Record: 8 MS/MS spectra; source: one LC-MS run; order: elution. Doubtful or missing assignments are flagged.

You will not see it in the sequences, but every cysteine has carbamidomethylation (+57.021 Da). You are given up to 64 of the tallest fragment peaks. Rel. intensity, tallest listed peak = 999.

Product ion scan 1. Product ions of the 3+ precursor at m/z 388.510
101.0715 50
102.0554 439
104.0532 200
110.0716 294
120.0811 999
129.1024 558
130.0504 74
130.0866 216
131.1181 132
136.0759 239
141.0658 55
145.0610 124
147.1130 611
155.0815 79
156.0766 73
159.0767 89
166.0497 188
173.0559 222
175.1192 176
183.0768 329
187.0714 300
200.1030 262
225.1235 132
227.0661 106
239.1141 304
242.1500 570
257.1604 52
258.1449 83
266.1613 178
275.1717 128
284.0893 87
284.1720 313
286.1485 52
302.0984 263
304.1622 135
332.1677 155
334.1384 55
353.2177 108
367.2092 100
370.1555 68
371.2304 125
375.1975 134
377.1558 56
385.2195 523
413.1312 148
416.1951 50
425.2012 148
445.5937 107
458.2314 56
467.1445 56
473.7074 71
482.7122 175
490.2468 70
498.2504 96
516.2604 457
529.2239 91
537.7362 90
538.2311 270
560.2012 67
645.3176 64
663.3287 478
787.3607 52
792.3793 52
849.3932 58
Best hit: AQN[+0.9840]GEFMTHK, confident, 99%
Modifications: deamidation on N3 | Explained intensity: 72% | Protein's organism: Mus musculus | Order not fixed by the main ion series: A1-Q2
Assigned peaks:
120.0811,Imm-F
147.1130,y(1)
129.1024,y(1)-H2O
385.2195,y(3)
663.3287,y(5)
516.2604,y(4)
102.0554,Imm-E
183.0768,b(2)-NH3
284.1720,y(2)
239.1141,internal TH
187.0714,internal GE
110.0716,Imm-H
538.2311,y(9)-NH3^2+
302.0984,internal N[+0.9840]GE
200.1030,b(2)
173.0559,internal N[+0.9840]G
130.0866,y(1)-NH3
104.0532,Imm-M
266.1613,y(2)-H2O
482.7122,y(8)^2+
332.1677,y(5)^2+
425.2012,y(7)^2+
145.0610,internal N[+0.9840]G-CO
367.2092,y(3)-H2O
498.2504,y(4)-H2O
537.7362,y(9)-H2O^2+
159.0767,internal GE-CO
284.0893,internal N[+0.9840]GE-H2O
473.7074,y(8)-H2O^2+
370.1555,internal MTH
645.3176,y(5)-H2O
849.3932,y(7)
334.1384,internal GEF
792.3793,y(6)
101.0715,Imm-Q
416.1951,y(7)-H2O^2+

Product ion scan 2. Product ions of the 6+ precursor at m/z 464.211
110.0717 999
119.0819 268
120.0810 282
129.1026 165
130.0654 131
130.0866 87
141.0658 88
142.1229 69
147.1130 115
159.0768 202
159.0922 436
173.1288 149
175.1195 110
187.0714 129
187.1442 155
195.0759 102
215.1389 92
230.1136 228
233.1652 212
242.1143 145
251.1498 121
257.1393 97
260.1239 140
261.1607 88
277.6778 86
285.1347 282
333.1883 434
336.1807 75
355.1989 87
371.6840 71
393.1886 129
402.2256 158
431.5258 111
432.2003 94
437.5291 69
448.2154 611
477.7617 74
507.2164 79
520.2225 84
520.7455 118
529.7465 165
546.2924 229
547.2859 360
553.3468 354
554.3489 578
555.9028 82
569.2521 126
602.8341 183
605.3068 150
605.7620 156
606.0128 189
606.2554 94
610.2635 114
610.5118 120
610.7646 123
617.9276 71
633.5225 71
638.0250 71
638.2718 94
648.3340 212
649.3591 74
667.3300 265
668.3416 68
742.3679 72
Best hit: LTQFHFHWGNSN[+0.9840]DHGSEHTVDGTR, unlikely, 35% or LTQFHFHWGN[+0.9840]SNDHGSEHTVDGTR, unlikely, 25% or LTQFHFHWGNSNDHGSEHTVDGTR selected as M+1, unlikely, 15%
Assigned peaks under the best match:
110.0717,Imm-H
448.2154,y(4)
159.0922,Imm-W
333.1883,y(3)
547.2859,y(5)
120.0810,Imm-F
648.3340,y(6)
529.7465,y(10)^2+
187.1442,a(2)
520.7455,y(10)-H2O^2+
175.1195,y(1)
432.2003,internal FHF
215.1389,b(2)
437.5291,y(12)^3+

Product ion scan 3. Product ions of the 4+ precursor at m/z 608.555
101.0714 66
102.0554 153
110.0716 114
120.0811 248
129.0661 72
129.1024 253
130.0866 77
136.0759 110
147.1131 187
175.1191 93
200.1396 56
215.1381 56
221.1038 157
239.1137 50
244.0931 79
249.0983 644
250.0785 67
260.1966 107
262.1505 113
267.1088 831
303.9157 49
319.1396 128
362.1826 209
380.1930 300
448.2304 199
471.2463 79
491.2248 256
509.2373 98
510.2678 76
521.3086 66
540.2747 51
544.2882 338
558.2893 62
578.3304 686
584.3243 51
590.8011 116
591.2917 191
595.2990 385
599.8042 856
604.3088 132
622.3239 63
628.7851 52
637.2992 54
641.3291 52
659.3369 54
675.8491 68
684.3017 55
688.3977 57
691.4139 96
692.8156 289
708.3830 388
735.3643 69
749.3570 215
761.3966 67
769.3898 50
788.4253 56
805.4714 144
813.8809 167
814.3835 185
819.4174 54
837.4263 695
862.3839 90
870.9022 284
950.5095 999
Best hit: KVNESTQNW[+31.9898]HQLENIGNFIK, probable, 85%
Modifications: dioxidation on W9 | Explained intensity: 32% | Protein's organism: Mus musculus | Order not fixed by the main ion series: K1-S5, Q7-H10, N17-F18
Assigned peaks:
578.3304,y(5)
692.8156,b(11)^2+
870.9022,b(14)^2+
129.1024,y(1)-H2O
120.0811,Imm-F
749.3570,b(12)^2+
147.1131,y(1)
814.3835,b(13)^2+ iso1
813.8809,b(13)^2+
102.0554,Imm-E
319.1396,internal GNF
110.0716,Imm-H
260.1966,y(2)
691.4139,y(6)
862.3839,b(14)-NH3^2+
130.0866,y(1)-NH3
521.3086,y(4)
101.0714,Imm-Q
558.2893,b(5)
788.4253,y(7)-NH3
684.3017,b(11)-NH3^2+
659.3369,b(6)
628.7851,b(10)^2+
641.3291,b(6)-H2O
540.2747,b(5)-H2O
769.3898,b(7)-H2O

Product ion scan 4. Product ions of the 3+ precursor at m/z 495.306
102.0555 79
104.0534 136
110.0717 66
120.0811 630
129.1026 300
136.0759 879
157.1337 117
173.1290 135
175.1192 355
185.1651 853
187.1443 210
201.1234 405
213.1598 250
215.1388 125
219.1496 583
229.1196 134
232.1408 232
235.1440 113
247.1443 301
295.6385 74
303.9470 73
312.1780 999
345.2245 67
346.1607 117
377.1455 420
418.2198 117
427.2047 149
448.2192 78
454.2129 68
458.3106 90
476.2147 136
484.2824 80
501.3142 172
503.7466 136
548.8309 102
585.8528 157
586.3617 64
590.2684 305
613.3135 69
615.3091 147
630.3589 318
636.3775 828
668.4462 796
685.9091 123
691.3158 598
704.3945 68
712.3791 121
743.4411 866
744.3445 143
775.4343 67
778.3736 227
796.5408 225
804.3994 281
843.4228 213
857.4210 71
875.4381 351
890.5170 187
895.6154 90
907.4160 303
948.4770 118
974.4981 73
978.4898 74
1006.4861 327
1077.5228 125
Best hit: LVTGW[+31.9898]VKPIIIGR, probable, 85%
Modifications: dioxidation on W5 | Explained intensity: 29% | Protein's organism: Mus musculus | Order not fixed by the main ion series: G4-W5, P8-I9
Assigned peaks:
185.1651,a(2)
636.3775,y(11)^2+
668.4462,y(6)
377.1455,internal TGW[+31.9898]
175.1192,y(1)
213.1598,b(2)
232.1408,y(2)
796.5408,y(7)
585.8528,y(10)^2+
476.2147,internal VTGW[+31.9898]
685.9091,y(12)^2+
548.8309,y(9)-NH3^2+
895.6154,y(8)
458.3106,y(4)
345.2245,y(3)

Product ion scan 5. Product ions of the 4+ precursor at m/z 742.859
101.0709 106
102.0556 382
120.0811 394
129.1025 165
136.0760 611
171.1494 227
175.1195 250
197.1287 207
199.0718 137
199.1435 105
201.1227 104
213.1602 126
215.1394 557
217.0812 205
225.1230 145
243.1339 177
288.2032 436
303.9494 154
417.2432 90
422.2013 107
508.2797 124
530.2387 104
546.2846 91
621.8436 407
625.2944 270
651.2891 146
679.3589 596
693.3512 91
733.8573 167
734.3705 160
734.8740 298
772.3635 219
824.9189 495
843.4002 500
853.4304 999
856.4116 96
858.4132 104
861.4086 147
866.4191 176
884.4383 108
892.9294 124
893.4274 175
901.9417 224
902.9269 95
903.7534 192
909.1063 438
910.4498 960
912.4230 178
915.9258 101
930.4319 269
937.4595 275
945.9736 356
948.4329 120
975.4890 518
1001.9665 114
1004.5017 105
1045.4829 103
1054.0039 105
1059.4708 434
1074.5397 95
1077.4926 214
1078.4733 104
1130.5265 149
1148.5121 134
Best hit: ELEDRFASEANGYQDNIARLEEEIR selected as M+1, confident, 99%
Modifications: none | Explained intensity: 77% | Protein's organism: Mus musculus | Order not fixed by the main ion series: E1-L2, E3-A7, Y13-Q14, N16-I17, A18-E21
Assigned peaks:
853.4304,y(14)^2+
910.4498,y(15)^2+
136.0760,Imm-Y
679.3589,y(11)^2+
215.1394,a(2)
843.4002,b(7)-H2O
824.9189,y(13)^2+
909.1063,y(23)^3+
288.2032,y(2)
1059.4708,b(9)-H2O
621.8436,y(10)^2+
120.0811,Imm-F
102.0556,a(1)
945.9736,y(16)^2+
734.8740,y(12)-NH3^2+
937.4595,y(16)-NH3^2+
625.2944,b(5)-H2O
930.4319,b(8)-H2O
175.1195,y(1)
901.9417,y(15)-NH3^2+
772.3635,b(6)-H2O
1077.4926,b(9)
217.0812,internal SE
243.1339,b(2)
734.3705,y(12)-H2O^2+
1130.5265,b(10)-H2O
861.4086,b(7)
651.2891,b(12)-H2O^2+
225.1230,b(2)-H2O
199.0718,internal SE-H2O
1148.5121,b(10)
508.2797,y(8)^2+
948.4329,b(8)
1001.9665,y(17)-NH3^2+
422.2013,b(7)-H2O^2+
101.0709,Imm-Q
1054.0039,y(18)^2+
530.2387,b(9)-H2O^2+
1045.4829,y(18)-NH3^2+
546.2846,y(4)
417.2432,y(3)

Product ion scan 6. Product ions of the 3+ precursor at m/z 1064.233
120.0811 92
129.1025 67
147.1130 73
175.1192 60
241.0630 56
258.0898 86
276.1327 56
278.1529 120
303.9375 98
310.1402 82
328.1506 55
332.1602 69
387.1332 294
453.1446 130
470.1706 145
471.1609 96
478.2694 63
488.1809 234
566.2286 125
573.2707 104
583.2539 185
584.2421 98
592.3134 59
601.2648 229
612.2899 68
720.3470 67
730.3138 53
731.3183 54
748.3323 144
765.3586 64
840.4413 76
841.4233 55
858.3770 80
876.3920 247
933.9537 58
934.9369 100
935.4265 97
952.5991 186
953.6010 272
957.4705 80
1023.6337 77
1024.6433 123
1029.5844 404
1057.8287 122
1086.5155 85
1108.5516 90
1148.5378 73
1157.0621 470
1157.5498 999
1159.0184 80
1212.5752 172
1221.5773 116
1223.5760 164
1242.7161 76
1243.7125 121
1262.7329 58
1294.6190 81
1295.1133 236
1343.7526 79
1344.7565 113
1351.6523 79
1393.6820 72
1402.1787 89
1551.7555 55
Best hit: IHGYLQQPLLVSCSVYSTLPFQLQLQR selected as M+2, possible, 40% or IHGYLQQ[+0.9840]PLLVSCSVYSTLPFQLQLQR selected as M+1, unlikely, 10% or IHGYLQ[+0.9840]QPLLVSCSVYSTLPFQLQLQR selected as M+1, unlikely, 10%
The 1 Da shift has two readings: isotope or deamidation.
Assigned peaks under the best match:
1029.5844,y(8)
1243.7125,y(10)
120.0811,Imm-F
840.4413,b(7)
175.1192,y(1)
1262.7329,b(11)

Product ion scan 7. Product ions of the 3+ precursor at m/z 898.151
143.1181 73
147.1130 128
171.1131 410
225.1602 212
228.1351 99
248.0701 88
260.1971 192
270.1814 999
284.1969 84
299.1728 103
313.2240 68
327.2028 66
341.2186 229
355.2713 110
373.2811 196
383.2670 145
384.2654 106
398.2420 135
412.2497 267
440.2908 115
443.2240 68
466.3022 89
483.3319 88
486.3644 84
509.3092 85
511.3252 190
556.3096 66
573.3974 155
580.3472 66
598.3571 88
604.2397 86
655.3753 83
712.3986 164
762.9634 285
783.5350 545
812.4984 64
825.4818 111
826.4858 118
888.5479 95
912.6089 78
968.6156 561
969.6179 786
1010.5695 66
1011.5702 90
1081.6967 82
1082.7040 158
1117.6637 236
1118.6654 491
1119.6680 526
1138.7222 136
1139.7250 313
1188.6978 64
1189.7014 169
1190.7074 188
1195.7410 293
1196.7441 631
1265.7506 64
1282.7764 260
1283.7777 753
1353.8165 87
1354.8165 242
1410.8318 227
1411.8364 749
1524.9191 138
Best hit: LGGIAYFLSRLMDPPSN[+0.9840]EAVVLSIK selected as M+1, possible, 50% or LGGIAYFLSRLMDPPSNEAVVLSIK selected as M+2, unlikely, 5%
The 1 Da shift has two readings: isotope or deamidation.
Assigned peaks under the best match:
171.1131,b(2)
341.2186,b(4)
260.1971,y(2)
147.1130,y(1)
228.1351,b(3)
143.1181,a(2)
313.2240,a(4)

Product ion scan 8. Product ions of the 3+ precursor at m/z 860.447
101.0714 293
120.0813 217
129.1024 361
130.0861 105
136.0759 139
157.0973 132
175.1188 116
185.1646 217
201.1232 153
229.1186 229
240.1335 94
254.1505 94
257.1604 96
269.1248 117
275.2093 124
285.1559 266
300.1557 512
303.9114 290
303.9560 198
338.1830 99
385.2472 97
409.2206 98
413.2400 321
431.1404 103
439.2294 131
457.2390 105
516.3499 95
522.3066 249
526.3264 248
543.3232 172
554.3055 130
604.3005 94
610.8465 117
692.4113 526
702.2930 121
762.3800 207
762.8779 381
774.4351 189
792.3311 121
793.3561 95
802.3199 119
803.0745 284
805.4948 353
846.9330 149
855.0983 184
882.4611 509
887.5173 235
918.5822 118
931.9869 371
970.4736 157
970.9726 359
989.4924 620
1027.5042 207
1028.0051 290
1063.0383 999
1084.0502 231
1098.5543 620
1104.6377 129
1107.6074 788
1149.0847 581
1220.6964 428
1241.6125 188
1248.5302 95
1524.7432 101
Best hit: DLAILLGMLDPVEKDAN[-17.0265]NMPVTAR, unlikely, 20% or DLAILLGMLDPVEKDANN[-17.0265]MPVTAR, unlikely, 20%
The fragments leave the site open.
Assigned peaks under the best match:
300.1557,b(3)
762.8779,y(14)^2+
970.9726,y(18)^2+
413.2400,b(4)
1028.0051,y(19)^2+ iso1
526.3264,b(5)
1084.0502,y(20)^2+
229.1186,b(2)
1027.5042,y(19)^2+
543.3232,y(5)
201.1232,a(2)
175.1188,y(1)
1524.7432,y(14)
385.2472,a(4)

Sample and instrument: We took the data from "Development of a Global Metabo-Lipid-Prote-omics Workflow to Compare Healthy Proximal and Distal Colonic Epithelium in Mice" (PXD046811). The origin of the sample is Mus musculus. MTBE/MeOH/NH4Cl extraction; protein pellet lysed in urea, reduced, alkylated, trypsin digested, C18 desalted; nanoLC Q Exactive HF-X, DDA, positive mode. Recorded for this sample: genotype: wild type; health: healthy. Digestion was done with trypsin. For these measurements the instrument was Q Exactive HF-X and fragmentation was done by HCD.